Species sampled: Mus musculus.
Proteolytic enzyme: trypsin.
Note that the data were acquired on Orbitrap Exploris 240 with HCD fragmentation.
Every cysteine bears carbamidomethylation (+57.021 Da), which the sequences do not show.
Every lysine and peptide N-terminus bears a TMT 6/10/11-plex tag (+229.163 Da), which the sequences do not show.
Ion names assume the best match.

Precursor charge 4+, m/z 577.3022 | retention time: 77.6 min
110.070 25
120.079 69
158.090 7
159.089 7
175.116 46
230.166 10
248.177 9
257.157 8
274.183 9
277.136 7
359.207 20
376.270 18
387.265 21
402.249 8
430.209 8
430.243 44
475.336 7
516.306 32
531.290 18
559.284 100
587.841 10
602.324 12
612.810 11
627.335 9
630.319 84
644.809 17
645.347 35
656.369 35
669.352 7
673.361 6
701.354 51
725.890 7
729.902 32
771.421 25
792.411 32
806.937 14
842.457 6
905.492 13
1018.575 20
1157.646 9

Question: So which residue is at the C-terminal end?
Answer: Arginine, symbol R.

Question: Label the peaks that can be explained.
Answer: 175.116 is y1 | 274.183 is y2 | 387.265 is y3 | 516.306 is y4 | 645.347 is y5 | 792.411 is y6 | 905.492 is y7 | 1018.575 is y8 | 587.841 is y9^2+ | 656.369 is y10^2+ | 729.902 is y11^2+ | 359.207 is b1 | 430.243 is b2 | 559.284 is b3 | 630.319 is b4 | 701.354 is b5 | 644.809 is b9^2+ | 430.209 is b9^3+ | 158.090 is y1-NH3 | 257.157 is y2-NH3 | 627.335 is y5-H2O | 1157.646 is y9-NH3 | 402.249 is a2 | 531.290 is a3 | 602.324 is a4 | 673.361 is a5 | 110.070 is Imm-H | 120.079 is Imm-F | 230.166 is tag ion

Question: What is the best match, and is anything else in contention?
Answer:
  EAEAAM[+15.9949]FHRLLFEELVR 0.99

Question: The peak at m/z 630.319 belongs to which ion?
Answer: The m/z 630.319 peak is b4, meaning the first 4 residues (EAEA), charge 1+.

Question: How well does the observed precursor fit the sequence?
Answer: Computed m/z 577.3096, giving -12.8 ppm error.